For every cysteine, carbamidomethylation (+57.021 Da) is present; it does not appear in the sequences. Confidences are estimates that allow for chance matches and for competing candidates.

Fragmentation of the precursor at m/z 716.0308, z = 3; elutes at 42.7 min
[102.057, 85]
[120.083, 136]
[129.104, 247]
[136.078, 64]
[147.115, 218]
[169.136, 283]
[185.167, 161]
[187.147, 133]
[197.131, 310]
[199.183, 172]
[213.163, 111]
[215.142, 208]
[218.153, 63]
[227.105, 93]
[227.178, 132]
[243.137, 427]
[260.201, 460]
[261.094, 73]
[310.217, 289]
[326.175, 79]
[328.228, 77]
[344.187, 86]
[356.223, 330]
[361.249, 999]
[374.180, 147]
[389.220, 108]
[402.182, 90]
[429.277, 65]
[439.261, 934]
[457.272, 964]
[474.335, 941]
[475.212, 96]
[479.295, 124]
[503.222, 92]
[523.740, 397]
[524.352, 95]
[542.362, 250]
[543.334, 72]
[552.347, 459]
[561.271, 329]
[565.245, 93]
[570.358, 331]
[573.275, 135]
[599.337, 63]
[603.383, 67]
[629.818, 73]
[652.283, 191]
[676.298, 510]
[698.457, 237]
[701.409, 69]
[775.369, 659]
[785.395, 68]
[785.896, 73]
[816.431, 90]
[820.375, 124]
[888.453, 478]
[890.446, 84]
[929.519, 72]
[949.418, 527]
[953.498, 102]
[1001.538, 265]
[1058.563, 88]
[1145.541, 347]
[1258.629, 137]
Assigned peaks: 102.06: Imm-E | 129.10: y1-H2O | 136.08: Imm-Y | 147.12: y1 | 310.22: internal-PVI | 326.18: internal-EPV | 389.22: y3 | 402.18: b3 | 439.26: internal-EPVI | 475.21: b8²⁺ | 523.74: b9²⁺ | 561.27: y5 | 565.25: b4 | 573.28: b10²⁺ | 599.34: y11²⁺ | 629.82: b11²⁺ | 652.28: b5 | 676.30: y6 | 775.37: y7 | 820.38: b7 | 888.45: y8 | 949.42: b8 | 1001.54: y9 | 1145.54: b10 | 1258.63: b11
Best candidate: YTHYSPAEPVIIVDGDNQK (99%)
PTMs: none | Calculated mass: 2145.0378 Da | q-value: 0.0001 | Species: Carnobacterium divergens | Stretches of unproven order: Y1-H3, P6-A7, G15-D16, N17-Q18

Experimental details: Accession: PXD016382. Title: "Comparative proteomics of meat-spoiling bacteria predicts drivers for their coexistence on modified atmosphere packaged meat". Sample details: material: bacterial cells; medium: meat simulation medium; time: exponential growth phase. Digestion protease: trypsin. Run on Q Exactive HF-X, fragmented with HCD.